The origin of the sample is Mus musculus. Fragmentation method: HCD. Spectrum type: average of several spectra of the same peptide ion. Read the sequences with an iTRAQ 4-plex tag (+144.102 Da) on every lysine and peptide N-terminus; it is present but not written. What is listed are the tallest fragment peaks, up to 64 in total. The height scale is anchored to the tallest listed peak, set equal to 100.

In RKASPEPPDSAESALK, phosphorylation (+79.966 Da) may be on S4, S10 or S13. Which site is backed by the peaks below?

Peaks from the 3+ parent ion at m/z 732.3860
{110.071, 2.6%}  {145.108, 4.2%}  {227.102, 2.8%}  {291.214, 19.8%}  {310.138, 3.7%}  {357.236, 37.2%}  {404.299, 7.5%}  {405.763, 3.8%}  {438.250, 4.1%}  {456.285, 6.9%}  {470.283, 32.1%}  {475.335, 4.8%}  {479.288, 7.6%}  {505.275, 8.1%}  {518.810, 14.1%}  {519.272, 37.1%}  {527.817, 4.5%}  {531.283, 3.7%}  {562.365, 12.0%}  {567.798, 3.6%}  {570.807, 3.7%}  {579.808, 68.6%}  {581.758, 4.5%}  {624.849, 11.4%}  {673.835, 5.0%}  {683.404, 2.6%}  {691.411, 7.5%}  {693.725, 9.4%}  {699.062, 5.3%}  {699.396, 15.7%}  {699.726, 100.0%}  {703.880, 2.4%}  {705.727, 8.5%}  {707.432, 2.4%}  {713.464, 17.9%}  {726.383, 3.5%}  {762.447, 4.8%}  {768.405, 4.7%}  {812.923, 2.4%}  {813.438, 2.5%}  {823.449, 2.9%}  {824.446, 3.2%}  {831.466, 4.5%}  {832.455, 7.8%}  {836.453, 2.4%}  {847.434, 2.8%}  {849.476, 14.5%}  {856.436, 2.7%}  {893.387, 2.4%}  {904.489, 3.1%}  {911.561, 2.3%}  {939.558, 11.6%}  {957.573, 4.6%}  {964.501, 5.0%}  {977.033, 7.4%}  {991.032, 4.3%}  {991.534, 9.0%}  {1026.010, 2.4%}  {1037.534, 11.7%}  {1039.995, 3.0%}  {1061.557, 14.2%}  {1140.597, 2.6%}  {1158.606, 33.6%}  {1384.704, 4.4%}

site: S4 | peptide: RKAS[Phospho]PEPPDSAESALK. Ion evidence (b6^2 at 519.272, y10^2 at 579.808 and y10 at 1158.606) fits S4, not S10. A modification at S4 accounts for b6^2 at 519.272, y10^2 at 579.808 and y10 at 1158.606, whereas one at S13 does not.

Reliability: almost certain
Ions assigned: {"y1": 291.21, "y2": 404.30, "y3": 475.34, "y4": 562.37, "y5": 691.41, "y6": 762.45, "y7": 849.48, "y8": 964.50, "y9": 1061.56, "y9^2": 531.28, "y10": 1158.61, "y10^2": 579.81, "y12": 1384.70, "b6": 1037.53, "b6^2": 519.27, "b7^2": 567.80, "b9^2": 673.84, "y7-H2O": 831.47, "y7-NH3": 832.46, "y10-H2O": 1140.60, "y10-H2O^2": 570.81, "b4-H3PO4": 713.46, "b4-H3PO4^2": 357.24, "b5-H3PO4^2": 405.76, "b6-H3PO4": 939.56, "b6-H3PO4^2": 470.28, "b7-H3PO4^2": 518.81, "b9-H3PO4^2": 624.85, "b11-H3PO4^2": 703.88, "b12-H3PO4^2": 768.41, "b14-H3PO4^2": 847.43, "parent-H3PO4^3": 699.73, "parent-H2O^3": 726.38, "internal PE": 227.10, "internal PPD": 310.14, "whole tag": 145.11}